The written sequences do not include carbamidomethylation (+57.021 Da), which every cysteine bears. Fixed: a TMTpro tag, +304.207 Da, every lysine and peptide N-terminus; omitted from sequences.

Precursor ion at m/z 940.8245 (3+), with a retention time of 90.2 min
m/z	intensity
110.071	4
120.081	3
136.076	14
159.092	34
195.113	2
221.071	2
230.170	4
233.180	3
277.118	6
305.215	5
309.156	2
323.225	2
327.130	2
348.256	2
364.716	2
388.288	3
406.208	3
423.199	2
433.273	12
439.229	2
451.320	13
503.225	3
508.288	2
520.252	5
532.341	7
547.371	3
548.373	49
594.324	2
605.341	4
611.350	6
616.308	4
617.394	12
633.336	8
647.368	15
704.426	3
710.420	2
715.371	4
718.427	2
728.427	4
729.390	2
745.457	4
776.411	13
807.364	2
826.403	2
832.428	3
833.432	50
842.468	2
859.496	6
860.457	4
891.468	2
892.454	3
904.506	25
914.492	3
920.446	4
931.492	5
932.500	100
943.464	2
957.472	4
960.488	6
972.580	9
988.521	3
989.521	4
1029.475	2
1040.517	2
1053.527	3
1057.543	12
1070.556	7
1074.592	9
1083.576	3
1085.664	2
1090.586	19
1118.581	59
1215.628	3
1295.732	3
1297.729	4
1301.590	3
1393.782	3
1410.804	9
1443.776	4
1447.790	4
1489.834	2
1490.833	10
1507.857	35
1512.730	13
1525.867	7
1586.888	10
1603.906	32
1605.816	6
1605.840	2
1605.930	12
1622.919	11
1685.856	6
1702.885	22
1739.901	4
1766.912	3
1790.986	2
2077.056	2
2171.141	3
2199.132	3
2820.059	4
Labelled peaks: 159.092 = imm. W; 195.113 = int(PP); 305.215 = whole tag; 309.156 = int(PPN); 406.208 = int(PPPN); 423.199 = int(PPNN); 433.273 = b1; 439.229 = int(PNNL); 451.320 = y1; 520.252 = int(PPPNN); 532.341 = b2; 548.373 = y2; 617.394 = y3-H3PO4; 633.336 = int(PPPNNL); 647.368 = b3; 715.371 = y3; 745.457 = y4-H3PO4; 776.411 = b4; 826.403 = y4-NH3; 833.432 = b5; 859.496 = y5-H3PO4; 904.506 = a6; 914.492 = b6-H2O; 932.500 = b6; 957.472 = y5; 972.580 = y6-H3PO4; 1053.527 = y6-NH3; 1070.556 = y6; 1085.664 = y7-H3PO4; 1090.586 = a7; 1118.581 = b7; 1215.628 = b8; 1410.804 = y10-H3PO4; 1507.857 = y11-H3PO4; 1605.840 = y11; 1685.856 = y12-NH3; 1702.885 = y12; 1790.986 = y13-H3PO4
Proposed sequence: QVDEGVWPPPNNLLNQS(ph)PK, probability 99%
Formula: C111[13C]14H197N28[15N]4O39P
Theoretical neutral mass: 2819.4504 Da
Intensity explained: 66%
Neutral mass: 2819.452 Da
Order taken from the database: P9-L13, N15-Q16

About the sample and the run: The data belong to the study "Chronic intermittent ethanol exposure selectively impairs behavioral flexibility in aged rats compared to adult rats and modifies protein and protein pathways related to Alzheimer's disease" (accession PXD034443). Source species: Rattus norvegicus. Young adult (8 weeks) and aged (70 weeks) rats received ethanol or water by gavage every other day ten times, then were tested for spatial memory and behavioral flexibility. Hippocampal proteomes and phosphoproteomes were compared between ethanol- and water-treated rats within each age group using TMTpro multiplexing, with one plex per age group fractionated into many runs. Digest: trypsin. Data were collected on Q Exactive HF.